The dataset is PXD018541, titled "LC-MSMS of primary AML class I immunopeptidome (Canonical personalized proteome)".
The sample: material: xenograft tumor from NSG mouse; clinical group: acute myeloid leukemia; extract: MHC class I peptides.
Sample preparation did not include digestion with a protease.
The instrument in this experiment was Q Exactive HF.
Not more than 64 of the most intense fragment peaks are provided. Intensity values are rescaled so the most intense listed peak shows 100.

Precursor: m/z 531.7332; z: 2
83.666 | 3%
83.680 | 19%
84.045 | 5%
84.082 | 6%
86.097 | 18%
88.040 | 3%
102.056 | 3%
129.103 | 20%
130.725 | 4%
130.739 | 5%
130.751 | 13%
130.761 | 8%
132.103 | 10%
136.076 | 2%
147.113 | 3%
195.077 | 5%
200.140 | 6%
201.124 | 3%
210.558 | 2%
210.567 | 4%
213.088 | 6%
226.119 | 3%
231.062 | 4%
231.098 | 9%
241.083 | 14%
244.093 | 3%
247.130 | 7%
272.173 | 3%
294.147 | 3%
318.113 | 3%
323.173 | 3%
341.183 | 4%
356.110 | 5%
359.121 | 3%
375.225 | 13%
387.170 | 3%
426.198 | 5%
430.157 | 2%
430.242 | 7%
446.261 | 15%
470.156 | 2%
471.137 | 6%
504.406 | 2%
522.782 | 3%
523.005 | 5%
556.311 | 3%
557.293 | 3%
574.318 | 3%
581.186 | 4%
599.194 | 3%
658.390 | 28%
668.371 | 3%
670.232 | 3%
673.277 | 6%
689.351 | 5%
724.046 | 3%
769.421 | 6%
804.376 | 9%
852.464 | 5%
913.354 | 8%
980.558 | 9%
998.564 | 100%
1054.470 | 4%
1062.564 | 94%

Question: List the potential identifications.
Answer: EEDDQAKDI
Assignment confidence: high, 99%

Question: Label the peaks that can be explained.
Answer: 86.097 [imm L/I] | 446.261 [y4] | 241.083 [b2-H2O] | 375.225 [y3] | 132.103 [y1] | 231.098 [a2] | 804.376 [y7] | 913.354 [b8-H2O] | 247.130 [y2] | 471.137 [b4-H2O] | 84.082 [imm K-NH3] | 356.110 [b3-H2O] | 689.351 [y6] | 84.045 [imm E-H2O] | 556.311 [y5-H2O] | 88.040 [imm D] | 359.121 [internal DDQ] | 670.232 [b6-H2O] | 599.194 [b5-H2O] | 102.056 [a1] | 574.318 [y5] | 557.293 [y5-NH3] | 430.157 [internal DDQA]

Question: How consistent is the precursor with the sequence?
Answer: theoretical_mz=531.7329; error=+0.5 ppm.